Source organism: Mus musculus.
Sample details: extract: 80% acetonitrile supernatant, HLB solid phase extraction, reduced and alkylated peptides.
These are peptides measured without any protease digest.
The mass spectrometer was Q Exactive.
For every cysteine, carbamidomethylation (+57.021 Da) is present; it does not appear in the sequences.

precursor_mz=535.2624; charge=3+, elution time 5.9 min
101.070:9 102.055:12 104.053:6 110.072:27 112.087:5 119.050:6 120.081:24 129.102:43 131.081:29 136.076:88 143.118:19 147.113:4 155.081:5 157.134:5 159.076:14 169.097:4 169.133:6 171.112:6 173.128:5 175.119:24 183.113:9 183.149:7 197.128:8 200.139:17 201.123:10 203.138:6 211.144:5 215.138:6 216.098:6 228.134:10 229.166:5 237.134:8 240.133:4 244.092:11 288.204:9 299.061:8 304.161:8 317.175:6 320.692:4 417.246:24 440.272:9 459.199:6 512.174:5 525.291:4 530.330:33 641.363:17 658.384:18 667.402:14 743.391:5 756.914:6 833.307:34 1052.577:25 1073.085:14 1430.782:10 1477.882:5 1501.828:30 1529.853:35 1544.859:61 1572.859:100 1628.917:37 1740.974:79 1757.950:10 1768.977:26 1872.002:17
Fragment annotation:
y2	288.204
y3	417.246
y4	530.330
y5	658.384
b2	159.076
b4	459.199
b8	833.307
y5-NH3	641.363
y5-H2O^2	320.692
a2	131.081
imm Q	101.070
imm E	102.055
imm H	110.072
imm R-NH3	112.087
imm Y	136.076
Match: GTYHGDSDLQLERI
Probability correct: 0.99
PTMs: none | Elemental formula: C68H106N20O25 | Calculated monoisotopic mass: 1602.7638 Da | Precursor error: +1.0 ppm | Share of listed intensity explained: 29% | Order not fixed by the main ion series: G1-T2, Y3-H4, G5-D8, R13-I14